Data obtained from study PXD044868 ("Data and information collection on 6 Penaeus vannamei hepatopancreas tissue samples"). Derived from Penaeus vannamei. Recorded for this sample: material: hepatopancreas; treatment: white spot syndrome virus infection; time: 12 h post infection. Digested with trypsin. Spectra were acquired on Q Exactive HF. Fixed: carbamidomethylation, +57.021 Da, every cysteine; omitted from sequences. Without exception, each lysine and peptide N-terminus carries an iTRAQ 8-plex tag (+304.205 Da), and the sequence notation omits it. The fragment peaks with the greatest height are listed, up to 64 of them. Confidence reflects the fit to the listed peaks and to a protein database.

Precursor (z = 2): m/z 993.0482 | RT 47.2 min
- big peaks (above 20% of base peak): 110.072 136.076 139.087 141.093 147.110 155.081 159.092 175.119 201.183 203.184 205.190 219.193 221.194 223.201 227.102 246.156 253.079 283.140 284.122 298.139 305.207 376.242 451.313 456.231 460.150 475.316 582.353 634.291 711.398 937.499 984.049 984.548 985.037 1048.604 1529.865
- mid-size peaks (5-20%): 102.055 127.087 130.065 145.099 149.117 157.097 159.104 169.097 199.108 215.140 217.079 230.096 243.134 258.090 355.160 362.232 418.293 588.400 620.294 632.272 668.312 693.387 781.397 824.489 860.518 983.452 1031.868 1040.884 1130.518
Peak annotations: 175.119 y1 +R; 456.231 y4 +HSG; 668.312 y6 +PD; 937.499 y8 +LR; 362.232 b1 +G; 475.316 b2 +I; 588.400 b3 +L; 1048.604 b7; 1529.865 b11; 984.049 p-H2O^2+; 984.548 p-NH3^2+; 110.072 immonium H
Proposed peptides: {"GILTIMDLRPDHSGR": 0.99}
PTMs: only the fixed ones
Theoretical neutral mass: 1984.0831 Da
Error: -0.6 ppm
Matched intensity: 25%
Source protein: Fasciclin-2 (C7M84_001105, A0A3R7QIP8)
Protein positions: 266-280
Organism: Penaeus vannamei
Neutral mass: 1984.082 Da